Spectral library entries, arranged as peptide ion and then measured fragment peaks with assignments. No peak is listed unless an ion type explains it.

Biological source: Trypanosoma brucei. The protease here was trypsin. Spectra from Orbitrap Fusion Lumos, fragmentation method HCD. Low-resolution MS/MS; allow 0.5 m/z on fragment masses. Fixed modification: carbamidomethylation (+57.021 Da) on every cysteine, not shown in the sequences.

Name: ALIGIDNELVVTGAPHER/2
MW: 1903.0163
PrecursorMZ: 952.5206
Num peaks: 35
157.1 19 y_1-H2O or a_2
175.1 26 y_1
185.1 33 b_2
298.3 16 b_3
327.2 24 a_4
355.2 52 b_4
356.3 13 b_4 isotope
440.3 18 a_5
521.3 11 y_4-NH3
538.3 65 y_4
539.4 20 y_4 isotope
583.3 14 b_6
609.4 22 y_5
666.4 53 y_6
667.4 16 y_6 isotope
767.5 98 y_7
768.5 31 y_7 isotope
809.4 24 b_8-NH3
810.5 14 b_8-NH3 isotope
826.5 16 b_8
866.6 100 y_8
867.4 51 y_8 isotope
965.6 77 y_9
966.6 38 y_9 isotope
1078.7 59 y_10
1079.7 31 y_10 isotope
1207.7 26 y_11
1208.7 18 y_11 isotope
1278.7 28 b_13-NH3
1321.8 35 y_12
1322.8 18 y_12 isotope
1436.8 65 y_13
1437.8 52 y_13 isotope
1606.9 40 y_15
1607.9 37 y_15 isotope
Confidence: 99%

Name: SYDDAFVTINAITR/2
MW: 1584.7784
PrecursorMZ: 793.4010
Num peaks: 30
136.1 25 immonium Y
175.1 18 y_1
223.2 81 a_2
251.1 20 b_2
259.1 8 y_2-NH3
276.2 10 y_2
348.1 10 b_3-H2O
366.2 19 b_3
389.2 11 y_3
460.4 12 y_4
463.2 8 b_4-H2O
481.2 15 b_4
524.3 7 a_5
534.2 17 b_5-H2O
552.2 10 b_5
574.4 24 y_5
575.3 8 y_5 isotope
687.5 29 y_6
788.5 100 y_7
789.5 32 y_7 isotope
887.6 91 y_8
888.6 29 y_8 isotope
1034.7 79 y_9
1035.7 37 y_9 isotope
1105.7 23 y_10
1106.6 10 y_10 isotope
1220.8 18 y_11
1221.7 9 y_11 isotope
1335.8 31 y_12
1336.7 16 y_12 isotope
Confidence: 99%